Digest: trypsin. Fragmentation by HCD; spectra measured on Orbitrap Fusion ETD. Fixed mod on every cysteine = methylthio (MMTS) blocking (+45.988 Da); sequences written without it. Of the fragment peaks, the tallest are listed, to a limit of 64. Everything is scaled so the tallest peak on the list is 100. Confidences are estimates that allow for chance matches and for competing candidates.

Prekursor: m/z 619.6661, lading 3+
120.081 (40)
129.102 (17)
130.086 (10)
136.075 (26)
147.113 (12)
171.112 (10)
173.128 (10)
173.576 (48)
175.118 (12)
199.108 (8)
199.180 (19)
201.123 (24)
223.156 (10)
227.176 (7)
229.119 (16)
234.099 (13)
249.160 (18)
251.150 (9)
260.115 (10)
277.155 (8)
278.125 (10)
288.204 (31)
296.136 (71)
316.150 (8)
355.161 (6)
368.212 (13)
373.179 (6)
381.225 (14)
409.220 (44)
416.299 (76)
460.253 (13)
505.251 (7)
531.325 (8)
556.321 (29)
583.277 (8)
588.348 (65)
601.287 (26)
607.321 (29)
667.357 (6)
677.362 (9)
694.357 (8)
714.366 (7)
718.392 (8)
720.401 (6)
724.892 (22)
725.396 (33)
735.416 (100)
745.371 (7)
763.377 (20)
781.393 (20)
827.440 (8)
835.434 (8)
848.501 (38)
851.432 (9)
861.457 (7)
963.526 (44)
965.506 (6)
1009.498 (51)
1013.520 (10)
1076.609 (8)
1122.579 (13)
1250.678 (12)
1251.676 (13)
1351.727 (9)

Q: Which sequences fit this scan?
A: GTHLPTSSLDIFGDLRK
Certainty: 99%

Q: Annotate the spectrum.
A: 147.113 is y1+ +K, 416.299 is y3+ +LR, 531.325 is y4+ +D, 588.348 is y5+ +G, 735.416 is y6+ +F, 368.212 is y6++, 848.501 is y7+ +I, 963.526 is y8+ +D, 1076.609 is y9+ +L, 1250.678 is y11+ +SS, 1351.727 is y12+ +T, 724.892 is y13++ +P, 296.136 is b3+ +GTH, 409.220 is b4+ +L, 607.321 is b6+ +PT, 694.357 is b7+ +S, 781.393 is b8+ +S, 1009.498 is b10+ +LD, 505.251 is b10++, 1122.579 is b11+ +I, 129.102 is y1-H2O+, 130.086 is y1-NH3+, 718.392 is y6-NH3+, 667.357 is y12-H2O++, 278.125 is b3-H2O+, 763.377 is b8-H2O+, 381.225 is a4+, 171.112 is int PT-CO, 173.128 is int SL-CO, 199.108 is int PT, 201.123 is int SL, 223.156 is int HL-CO, 229.119 is int LD, 251.150 is int HL, 316.150 is int SLD, 601.287 is int PTSSLD, 120.081 is F immonium, 725.396 is y13++ iso1, 1251.676 is y11+ iso1